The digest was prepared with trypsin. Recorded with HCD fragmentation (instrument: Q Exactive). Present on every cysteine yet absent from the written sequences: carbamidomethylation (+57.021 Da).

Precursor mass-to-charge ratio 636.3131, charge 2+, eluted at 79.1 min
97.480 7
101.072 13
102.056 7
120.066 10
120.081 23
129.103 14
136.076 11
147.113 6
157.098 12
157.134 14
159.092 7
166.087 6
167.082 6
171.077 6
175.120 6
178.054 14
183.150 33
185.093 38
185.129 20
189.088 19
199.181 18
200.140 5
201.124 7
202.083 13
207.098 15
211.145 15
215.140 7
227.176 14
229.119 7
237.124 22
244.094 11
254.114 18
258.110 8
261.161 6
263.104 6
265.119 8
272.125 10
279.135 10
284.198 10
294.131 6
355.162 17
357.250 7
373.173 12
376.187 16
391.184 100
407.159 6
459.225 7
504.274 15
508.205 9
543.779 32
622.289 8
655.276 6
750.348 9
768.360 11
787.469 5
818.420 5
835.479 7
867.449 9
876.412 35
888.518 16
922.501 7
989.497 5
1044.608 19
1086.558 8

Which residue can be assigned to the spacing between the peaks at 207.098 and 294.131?
Subtraction gives 87.033, which matches the residue mass of serine (S) (87.032).

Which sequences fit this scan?
TYQDFLIPSST
Confidence: 99%
Other candidates: -

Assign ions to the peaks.
391.18  y4+
120.08  immonium F
237.12  a2+
189.09  y2-H2O+
254.11  int(PSS-H2O)
376.19  int(DFL)
207.10  y2+
504.27  y5+
101.07  immonium Q
373.17  y4-H2O+
768.36  b6+
136.08  immonium Y
272.13  int(PSS)
120.07  y1+
508.21  b4+
750.35  b6-H2O+
265.12  b2+
102.06  y1-H2O+
407.16  int(YQD)
294.13  y3+
655.28  b5+
989.50  y9-H2O+

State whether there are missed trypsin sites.
Count: 0.

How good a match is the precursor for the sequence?
Using the theoretical m/z of 636.3113, one obtains an error of +2.8 ppm.

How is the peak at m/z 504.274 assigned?
Peak m/z 504.274 -> y5+: the last 5 residues (IPSST), charge 1+.